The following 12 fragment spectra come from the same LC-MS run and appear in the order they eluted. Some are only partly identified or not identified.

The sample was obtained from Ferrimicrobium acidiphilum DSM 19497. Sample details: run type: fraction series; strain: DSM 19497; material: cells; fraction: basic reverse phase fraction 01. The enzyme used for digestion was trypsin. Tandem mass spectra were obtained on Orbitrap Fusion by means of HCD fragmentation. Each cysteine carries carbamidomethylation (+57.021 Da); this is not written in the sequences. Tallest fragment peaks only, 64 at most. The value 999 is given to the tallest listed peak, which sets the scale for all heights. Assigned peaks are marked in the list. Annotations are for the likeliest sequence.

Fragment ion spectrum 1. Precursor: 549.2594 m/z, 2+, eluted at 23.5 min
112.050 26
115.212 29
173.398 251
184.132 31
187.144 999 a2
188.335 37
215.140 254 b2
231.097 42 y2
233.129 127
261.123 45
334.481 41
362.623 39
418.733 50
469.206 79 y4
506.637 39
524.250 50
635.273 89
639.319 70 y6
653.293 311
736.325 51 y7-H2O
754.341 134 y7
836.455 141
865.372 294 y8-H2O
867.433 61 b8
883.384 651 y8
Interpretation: TIEDGIHTPD
ID confidence: 99%

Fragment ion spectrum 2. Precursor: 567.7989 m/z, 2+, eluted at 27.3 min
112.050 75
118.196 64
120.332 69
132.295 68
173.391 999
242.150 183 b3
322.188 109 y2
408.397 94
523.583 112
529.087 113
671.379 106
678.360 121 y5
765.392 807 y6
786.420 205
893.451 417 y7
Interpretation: AGLQSNIQ[Deamidated]FR
ID confidence: 50%
Also possible: AGLQSN[Deamidated]IQFR [40%]
Too few site-determining ions to place the modification firmly.

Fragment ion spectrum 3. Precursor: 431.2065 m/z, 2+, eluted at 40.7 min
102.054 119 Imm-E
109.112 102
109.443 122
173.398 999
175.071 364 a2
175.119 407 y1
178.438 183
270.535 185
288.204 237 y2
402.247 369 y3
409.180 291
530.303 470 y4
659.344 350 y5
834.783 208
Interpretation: DSEQNIR
ID confidence: 99%

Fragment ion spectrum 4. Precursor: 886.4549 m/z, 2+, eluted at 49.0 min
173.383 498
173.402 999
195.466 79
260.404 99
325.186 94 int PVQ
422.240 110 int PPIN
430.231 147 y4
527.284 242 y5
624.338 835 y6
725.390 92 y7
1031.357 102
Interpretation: FSGFGNPVQITPPPINS
ID confidence: 90%

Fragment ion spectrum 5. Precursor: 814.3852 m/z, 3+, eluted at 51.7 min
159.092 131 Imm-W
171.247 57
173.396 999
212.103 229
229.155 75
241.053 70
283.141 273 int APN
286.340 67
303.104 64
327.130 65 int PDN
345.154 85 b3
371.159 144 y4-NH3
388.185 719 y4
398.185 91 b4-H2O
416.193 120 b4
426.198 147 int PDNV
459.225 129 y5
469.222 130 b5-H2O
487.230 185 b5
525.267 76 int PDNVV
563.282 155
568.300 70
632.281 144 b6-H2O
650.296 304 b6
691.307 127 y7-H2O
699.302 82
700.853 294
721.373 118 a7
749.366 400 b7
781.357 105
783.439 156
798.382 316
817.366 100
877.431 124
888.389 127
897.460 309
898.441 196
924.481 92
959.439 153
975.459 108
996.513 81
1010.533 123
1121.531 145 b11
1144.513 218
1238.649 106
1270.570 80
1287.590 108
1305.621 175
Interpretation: SAWAAYVPGAFPDNVVSYSAPNAS
ID confidence: 90%

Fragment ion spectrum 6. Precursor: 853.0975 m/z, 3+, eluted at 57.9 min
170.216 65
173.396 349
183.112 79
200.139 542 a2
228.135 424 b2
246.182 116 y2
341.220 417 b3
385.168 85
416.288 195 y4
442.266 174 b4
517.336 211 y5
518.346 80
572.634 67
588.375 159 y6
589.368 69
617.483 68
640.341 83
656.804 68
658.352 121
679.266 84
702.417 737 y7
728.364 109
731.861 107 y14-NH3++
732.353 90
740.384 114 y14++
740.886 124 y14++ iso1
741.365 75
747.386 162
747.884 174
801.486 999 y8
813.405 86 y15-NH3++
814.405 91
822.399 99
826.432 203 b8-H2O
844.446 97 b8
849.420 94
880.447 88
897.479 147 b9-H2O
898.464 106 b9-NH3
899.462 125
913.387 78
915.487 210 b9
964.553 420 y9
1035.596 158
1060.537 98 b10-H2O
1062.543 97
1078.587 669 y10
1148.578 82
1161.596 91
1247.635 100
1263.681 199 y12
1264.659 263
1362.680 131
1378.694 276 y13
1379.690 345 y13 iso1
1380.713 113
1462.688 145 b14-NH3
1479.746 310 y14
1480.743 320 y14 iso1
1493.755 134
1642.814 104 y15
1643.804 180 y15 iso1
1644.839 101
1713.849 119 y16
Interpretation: NLLTSESVAYTN[Deamidated]GQNYVNATGLVK
ID confidence: 75%
Also possible: NLLTSESVAYTNGQ[Deamidated]NYVNATGLVK [20%]
Too few site-determining ions to place the modification firmly.

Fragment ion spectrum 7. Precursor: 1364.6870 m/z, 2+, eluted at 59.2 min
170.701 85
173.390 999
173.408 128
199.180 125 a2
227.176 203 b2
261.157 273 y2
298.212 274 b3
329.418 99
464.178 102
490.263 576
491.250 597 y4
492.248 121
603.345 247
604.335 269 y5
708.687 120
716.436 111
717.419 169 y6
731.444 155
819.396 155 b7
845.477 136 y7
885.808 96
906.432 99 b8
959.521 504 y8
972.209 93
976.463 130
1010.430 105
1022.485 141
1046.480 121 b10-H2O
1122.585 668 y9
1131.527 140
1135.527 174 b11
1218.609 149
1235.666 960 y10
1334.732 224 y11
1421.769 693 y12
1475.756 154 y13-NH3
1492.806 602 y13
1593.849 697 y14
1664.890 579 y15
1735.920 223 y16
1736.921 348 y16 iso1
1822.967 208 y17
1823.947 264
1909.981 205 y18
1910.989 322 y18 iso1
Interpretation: LIAYN[Deamidated]DQSSAATASVLYNQLITQ[Deamidated]NK
ID confidence: 40%
Also possible: LIAYNDQ[Deamidated]SSAATASVLYNQLITQ[Deamidated]NK [30%]; LIAYN[Deamidated]DQSSAATASVLYNQ[Deamidated]LITQNK [10%]; LIAYNDQ[Deamidated]SSAATASVLYNQ[Deamidated]LITQNK [10%]
Too few site-determining ions to place the modification firmly.

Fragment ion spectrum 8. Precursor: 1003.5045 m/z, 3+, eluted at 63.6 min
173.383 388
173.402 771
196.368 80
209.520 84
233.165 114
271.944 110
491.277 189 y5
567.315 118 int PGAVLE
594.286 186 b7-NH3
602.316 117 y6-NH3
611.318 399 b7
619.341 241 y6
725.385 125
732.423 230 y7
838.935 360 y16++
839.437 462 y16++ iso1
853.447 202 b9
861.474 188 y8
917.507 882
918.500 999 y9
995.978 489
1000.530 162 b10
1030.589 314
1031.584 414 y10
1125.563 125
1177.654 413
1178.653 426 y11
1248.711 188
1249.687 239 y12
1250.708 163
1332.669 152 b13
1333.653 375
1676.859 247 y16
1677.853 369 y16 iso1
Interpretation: ATNPGAVLEFGFQPNDTAFLGQ[Deamidated]LQSSGIK
ID confidence: 90%

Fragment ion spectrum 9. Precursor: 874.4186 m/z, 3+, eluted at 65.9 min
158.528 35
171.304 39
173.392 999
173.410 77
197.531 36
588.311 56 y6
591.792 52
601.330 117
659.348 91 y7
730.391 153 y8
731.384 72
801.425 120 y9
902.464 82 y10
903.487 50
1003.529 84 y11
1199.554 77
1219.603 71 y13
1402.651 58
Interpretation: SWEHGVFLGSVMASETTAAAEGAVGR isolated at M+1
ID confidence: 90%

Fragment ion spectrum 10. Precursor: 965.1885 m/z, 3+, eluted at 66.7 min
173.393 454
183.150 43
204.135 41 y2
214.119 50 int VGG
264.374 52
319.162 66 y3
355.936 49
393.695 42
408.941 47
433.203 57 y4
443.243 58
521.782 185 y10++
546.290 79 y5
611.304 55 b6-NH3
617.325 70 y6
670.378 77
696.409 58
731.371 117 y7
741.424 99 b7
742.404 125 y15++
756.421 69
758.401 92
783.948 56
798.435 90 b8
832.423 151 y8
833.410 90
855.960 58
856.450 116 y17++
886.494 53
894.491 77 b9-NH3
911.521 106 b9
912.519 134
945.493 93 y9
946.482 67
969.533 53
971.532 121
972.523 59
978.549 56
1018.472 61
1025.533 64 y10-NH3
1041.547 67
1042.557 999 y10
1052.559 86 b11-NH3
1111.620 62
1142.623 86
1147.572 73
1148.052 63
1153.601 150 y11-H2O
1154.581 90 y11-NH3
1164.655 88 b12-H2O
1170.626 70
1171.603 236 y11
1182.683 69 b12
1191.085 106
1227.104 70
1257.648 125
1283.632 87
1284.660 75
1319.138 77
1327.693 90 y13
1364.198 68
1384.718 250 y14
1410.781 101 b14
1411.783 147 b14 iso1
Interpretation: LGQ[Deamidated]SQLLGLGTILDVGGVQ[Deamidated]PLTNALNDGK
ID confidence: 60%
Also possible: LGQSQ[Deamidated]LLGLGTILDVGGVQ[Deamidated]PLTNALNDGK [35%]
Too few site-determining ions to place the modification firmly.

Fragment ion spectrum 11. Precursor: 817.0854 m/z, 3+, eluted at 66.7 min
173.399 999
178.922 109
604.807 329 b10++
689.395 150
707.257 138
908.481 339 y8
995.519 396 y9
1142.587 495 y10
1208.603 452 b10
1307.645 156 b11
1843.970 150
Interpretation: LFLHIDPDQEVFSGYETIAVR
ID confidence: 60%

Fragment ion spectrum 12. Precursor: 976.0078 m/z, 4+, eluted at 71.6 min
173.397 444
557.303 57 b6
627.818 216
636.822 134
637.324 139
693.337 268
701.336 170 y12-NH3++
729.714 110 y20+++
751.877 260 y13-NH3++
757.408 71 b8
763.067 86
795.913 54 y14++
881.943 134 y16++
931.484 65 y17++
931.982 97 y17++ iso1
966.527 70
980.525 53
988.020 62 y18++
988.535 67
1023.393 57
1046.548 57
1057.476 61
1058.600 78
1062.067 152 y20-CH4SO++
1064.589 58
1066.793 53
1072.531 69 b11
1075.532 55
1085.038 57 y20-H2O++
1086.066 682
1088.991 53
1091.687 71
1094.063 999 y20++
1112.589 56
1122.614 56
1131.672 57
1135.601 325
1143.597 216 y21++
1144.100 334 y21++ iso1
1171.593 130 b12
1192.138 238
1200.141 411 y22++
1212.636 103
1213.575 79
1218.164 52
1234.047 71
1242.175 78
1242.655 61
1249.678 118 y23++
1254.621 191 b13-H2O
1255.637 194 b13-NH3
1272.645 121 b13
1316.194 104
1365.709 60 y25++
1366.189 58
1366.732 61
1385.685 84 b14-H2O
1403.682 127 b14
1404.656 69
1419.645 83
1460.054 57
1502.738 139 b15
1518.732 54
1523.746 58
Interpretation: TGIN[Deamidated]GLSIADEVTMVIVPDLVTAATRPDGTIDLAM[Oxidation]WK
ID confidence: 70%
Also possible: TGIN[Deamidated]GLSIADEVTMVIVPDLVTAATRPDGTIDLAMW[Oxidation]K [10%]
Too few site-determining ions to place the modification firmly.